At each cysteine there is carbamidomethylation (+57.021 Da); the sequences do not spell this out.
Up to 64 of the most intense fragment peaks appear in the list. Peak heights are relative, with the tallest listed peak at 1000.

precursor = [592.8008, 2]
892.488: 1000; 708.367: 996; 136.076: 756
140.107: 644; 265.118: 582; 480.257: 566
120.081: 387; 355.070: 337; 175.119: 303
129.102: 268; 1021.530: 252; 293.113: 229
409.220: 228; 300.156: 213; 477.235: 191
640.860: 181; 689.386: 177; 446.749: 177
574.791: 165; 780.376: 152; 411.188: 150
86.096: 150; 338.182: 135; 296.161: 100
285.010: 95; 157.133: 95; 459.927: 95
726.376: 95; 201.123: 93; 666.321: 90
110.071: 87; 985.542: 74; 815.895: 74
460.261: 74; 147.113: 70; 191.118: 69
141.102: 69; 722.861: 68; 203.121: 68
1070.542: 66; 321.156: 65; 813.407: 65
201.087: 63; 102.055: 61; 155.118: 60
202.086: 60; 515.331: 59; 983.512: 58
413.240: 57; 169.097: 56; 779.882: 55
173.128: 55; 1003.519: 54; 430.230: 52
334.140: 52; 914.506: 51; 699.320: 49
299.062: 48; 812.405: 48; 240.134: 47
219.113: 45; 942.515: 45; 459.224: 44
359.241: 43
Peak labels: 175.119 (y(1)), 338.182 (y(2)), 409.220 (y(3)), 480.257 (y(4)), 708.367 (y(6)), 892.488 (y(7)), 446.749 (y(7)++), 1021.530 (y(8)), 293.113 (b(2)), 477.235 (b(3)), 321.156 (y(2)-NH3), 1003.519 (y(8)-H2O), 459.224 (b(3)-H2O), 265.118 (a(2)), 300.156 (K[Propionyl]D internal), 413.240 (K[Propionyl]DI internal), 86.096 (immonium L/I), 102.055 (immonium E), 136.076 (immonium Y)
Proposed peptides: {"YEK[Propionyl]DIAAYR": "probable"}
Elemental formula: C54H81N13O17
Monoisotopic mass: 1183.5873 Da
Error: -0.2 ppm
Share of listed intensity explained: 56%
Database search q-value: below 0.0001

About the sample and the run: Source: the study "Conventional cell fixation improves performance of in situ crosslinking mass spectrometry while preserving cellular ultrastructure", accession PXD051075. The study covers Escherichia coli and Homo sapiens. Conditions of this sample: strain: A549; material: cells; treatment: 4% formaldehyde fixation; dose: 1 mM labeling reagent; time: 30 min labeling; medium: Ham's F-12K with 10% FBS. The sample was digested using trypsin. MS instrument: Orbitrap Eclipse | fragmentation: HCD.